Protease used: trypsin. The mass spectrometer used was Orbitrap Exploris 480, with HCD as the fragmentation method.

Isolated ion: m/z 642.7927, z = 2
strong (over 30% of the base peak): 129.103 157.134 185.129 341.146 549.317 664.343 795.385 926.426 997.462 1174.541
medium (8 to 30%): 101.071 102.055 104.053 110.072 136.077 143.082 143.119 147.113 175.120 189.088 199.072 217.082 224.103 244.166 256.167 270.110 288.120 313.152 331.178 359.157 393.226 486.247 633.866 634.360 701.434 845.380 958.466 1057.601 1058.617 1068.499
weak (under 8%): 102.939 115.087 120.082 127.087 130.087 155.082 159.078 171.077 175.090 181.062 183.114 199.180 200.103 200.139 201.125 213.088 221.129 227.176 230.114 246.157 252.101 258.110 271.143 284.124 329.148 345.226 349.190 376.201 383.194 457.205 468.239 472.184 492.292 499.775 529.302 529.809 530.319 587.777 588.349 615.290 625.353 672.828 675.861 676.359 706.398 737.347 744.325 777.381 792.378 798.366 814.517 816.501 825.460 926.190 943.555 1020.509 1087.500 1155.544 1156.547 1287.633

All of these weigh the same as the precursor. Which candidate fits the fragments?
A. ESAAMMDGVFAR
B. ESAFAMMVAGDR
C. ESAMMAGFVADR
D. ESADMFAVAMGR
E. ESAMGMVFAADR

Choice A, ESAAMMDGVFAR. b and y ions matched to peaks: 13 for A, 6 for B, 7 for C, 7 for D and 6 for E.

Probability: 99%
Peaks accounted for: a1+ 102.055, imm M 104.053, internal AA-CO 115.087, imm F 120.082, internal AA 143.082, internal SA 159.078, y1+ 175.120, a2+ 189.088, b2-H2O+ 199.072, b2+ 217.082, internal SAA 230.114, y2+ 246.157, b3-H2O+ 270.110, b3+ 288.120, b4-H2O+ 341.146, b4+ 359.157, y3-NH3+ 376.201, y3+ 393.226, b5-H2O+ 472.184, y4+ 492.292, y5+ 549.317, y6+ 664.343, y7-H2O+ 777.381, y7+ 795.385, y8+ 926.426, y9+ 997.462, y10+ 1068.499